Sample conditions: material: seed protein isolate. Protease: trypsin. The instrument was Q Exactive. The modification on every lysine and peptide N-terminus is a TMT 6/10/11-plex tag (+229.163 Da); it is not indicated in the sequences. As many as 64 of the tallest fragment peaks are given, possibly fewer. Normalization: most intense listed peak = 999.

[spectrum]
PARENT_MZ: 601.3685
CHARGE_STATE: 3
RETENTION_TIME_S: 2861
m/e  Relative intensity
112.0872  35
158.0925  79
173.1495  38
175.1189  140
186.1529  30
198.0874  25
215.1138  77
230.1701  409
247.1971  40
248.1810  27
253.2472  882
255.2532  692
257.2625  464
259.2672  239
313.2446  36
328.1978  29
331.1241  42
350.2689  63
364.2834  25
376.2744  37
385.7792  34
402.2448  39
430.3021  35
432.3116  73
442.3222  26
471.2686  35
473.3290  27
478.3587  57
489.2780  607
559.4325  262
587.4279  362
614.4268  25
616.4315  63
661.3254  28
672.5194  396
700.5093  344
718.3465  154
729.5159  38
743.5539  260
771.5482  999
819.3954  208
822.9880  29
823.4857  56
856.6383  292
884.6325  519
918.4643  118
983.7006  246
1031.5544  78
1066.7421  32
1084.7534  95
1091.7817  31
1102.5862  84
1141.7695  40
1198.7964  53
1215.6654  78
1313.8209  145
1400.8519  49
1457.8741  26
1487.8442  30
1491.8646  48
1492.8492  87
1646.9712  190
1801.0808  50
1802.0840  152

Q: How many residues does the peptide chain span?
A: Number of residues: 14.

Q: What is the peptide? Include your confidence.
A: KIALVTGGDSGIGR (prob. 99%)

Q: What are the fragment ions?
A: 771.5482 (b3), 489.2780 (y5), 884.6325 (b4), 230.1701 (cleaved tag), 672.5194 (a2), 587.4279 (b1), 700.5093 (b2), 856.6383 (a4), 559.4325 (a1), 743.5539 (a3), 983.7006 (b5), 819.3954 (y9), 718.3465 (y8), 1802.0840 (precursor), 1313.8209 (b9), 175.1189 (y1), 918.4643 (y10), 1084.7534 (b6), 1102.5862 (y12), 158.0925 (y1-17), 1215.6654 (y13), 1031.5544 (y11), 215.1138 (y2-17), 1198.7964 (b8), 1400.8519 (b10), 331.1241 (int(TGGD)), 1141.7695 (b7), 402.2448 (y4), 112.0872 (immonium R-17), 471.2686 (y5-18), 1066.7421 (b6-18), 328.1978 (y3-17), 661.3254 (y7), 1457.8741 (b11)

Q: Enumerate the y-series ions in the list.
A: y1, y4, y5, y7, y8, y9, y10, y11, y12 and y13.